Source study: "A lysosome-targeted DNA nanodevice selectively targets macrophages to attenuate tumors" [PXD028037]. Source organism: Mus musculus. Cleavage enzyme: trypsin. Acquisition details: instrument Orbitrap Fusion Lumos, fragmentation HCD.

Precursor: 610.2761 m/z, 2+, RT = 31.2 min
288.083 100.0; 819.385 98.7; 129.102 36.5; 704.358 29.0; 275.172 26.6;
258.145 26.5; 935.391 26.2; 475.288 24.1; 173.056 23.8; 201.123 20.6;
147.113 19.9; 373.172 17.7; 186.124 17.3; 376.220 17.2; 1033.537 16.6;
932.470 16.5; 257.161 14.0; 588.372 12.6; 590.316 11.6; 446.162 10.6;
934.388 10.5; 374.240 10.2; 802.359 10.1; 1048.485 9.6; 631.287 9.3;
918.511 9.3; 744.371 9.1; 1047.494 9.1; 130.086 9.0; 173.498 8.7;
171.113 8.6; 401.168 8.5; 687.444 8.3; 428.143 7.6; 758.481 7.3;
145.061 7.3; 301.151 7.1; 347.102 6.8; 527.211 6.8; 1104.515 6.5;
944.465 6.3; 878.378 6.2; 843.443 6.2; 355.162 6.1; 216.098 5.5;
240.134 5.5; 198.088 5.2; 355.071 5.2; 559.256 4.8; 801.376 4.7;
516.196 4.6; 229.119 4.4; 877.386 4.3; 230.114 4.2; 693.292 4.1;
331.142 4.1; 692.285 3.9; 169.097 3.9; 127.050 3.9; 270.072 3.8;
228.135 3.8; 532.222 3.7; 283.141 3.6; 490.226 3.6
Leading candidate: N[Deamidated]GDIDNDTVQK
Confidence in the match: 99%
Mods: deamidation on N1; Monoisotopic mass: 1218.5364 Da; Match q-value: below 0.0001; Protein match: ATP-dependent 6-phosphofructokinase, platelet type (Pfkp, Q9WUA3); Protein positions: 150-160; Protein's organism: Mus musculus; Precursor neutral mass: 1218.538 Da
Assignments:
mz,ion
129.102,y1-18
130.086,y1-17
145.061,a2
147.113,y1
173.056,b2
201.123,internal TV
228.135,internal VQ
229.119,internal DI
257.161,y2-18
258.145,y2-17
270.072,b3-18
275.172,y2
288.083,b3
373.172,a4
374.240,y3
401.168,b4
475.288,y4
516.196,b5
590.316,y5
704.358,y6
801.376,y7-18
802.359,y7-17
819.385,y7
932.470,y8
1047.494,y9
1104.515,y10